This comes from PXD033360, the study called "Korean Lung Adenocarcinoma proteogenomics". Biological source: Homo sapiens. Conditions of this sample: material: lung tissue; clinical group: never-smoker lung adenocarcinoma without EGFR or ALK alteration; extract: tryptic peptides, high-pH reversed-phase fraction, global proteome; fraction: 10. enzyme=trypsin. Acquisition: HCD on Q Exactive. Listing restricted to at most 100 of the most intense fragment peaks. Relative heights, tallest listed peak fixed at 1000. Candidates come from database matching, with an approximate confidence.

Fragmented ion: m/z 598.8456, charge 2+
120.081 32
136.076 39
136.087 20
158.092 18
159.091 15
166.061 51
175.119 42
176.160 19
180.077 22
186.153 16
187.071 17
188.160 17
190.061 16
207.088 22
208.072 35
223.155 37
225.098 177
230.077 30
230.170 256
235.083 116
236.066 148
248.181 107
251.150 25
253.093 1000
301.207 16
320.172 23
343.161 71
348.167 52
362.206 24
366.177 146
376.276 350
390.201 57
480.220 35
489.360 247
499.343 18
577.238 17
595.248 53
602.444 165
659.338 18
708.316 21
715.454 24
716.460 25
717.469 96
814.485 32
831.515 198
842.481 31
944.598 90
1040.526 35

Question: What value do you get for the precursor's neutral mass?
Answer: 1195.677 Da, obtained as 2 × (m/z − 1.00728).

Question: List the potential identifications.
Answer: DHINDIIK[TMT6plex]
Conf.: firm, 99%
Could also be: -

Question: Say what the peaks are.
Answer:
| m/z | ion |
|---|---|
| 253.093 | b2 |
| 376.276 | y1 |
| 230.170 | cleaved tag |
| 489.360 | y2 |
| 831.515 | y5 |
| 225.098 | a2 |
| 602.444 | y3 |
| 366.177 | b3 |
| 235.083 | b2-H2O |
| 717.469 | y4 |
| 944.598 | y6 |
| 343.161 | int. IND |
| 595.248 | b5 |
| 348.167 | b3-H2O |
| 223.155 | int. HI-CO |
| 480.220 | b4 |
| 814.485 | y5-NH3 |
| 230.077 | int. ND |
| 251.150 | int. HI |
| 577.238 | b5-H2O |

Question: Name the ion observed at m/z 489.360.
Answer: Ion y2 is the peak at m/z 489.360: the last 2 residues (IK), charge 1+.

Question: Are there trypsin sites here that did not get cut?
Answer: Count: 0.

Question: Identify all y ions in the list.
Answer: y1, y2, y3, y4, y5 and y6.

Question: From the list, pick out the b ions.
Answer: b2, b3, b4 and b5.